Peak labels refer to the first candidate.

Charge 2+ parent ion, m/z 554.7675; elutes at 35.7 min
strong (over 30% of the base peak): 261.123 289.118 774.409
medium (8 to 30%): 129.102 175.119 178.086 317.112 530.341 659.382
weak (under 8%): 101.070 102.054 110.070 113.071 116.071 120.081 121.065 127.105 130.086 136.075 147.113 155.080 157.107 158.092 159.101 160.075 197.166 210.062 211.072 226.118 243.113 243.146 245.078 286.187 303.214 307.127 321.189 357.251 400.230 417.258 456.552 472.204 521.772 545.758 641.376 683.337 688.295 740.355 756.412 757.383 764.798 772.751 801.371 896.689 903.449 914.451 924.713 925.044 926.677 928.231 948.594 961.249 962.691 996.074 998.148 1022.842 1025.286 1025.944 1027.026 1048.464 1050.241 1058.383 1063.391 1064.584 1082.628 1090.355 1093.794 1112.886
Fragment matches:
* 102.05 = imm. E
* 136.08 = imm. Y
* 157.11 = y1-H2O
* 158.09 = y1-NH3
* 175.12 = y1
* 178.09 = a1
* 243.15 = int(NK)
* 245.08 = int(ED)
* 286.19 = y2-NH3
* 303.21 = y2
* 307.13 = a2
* 317.11 = b2-H2O
* 321.19 = y5-H2O^2
* 400.23 = y3-NH3
* 417.26 = y3
* 472.20 = int(DEIN)
* 530.34 = y4
* 545.76 = p-H2O^2
* 641.38 = y5-H2O
* 659.38 = y5
* 757.38 = y6-NH3
* 774.41 = y6
* 903.45 = y7
Best match: [Acetyl]-YEDEINKR
P(correct): 99%
Elemental formula: C47H73N13O18; Theoretical neutral mass: 1107.5197 Da; Error: +0.7 ppm; Explained intensity: 51%; Bonds covered: 7 of 7; Residues whose order the peaks leave open: none

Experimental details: Sample origin: Homo sapiens. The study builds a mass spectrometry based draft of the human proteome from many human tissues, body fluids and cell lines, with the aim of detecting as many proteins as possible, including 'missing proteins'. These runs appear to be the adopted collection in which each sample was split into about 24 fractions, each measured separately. The protein sample was treated with trypsin for digestion. Fragmentation method: HCD.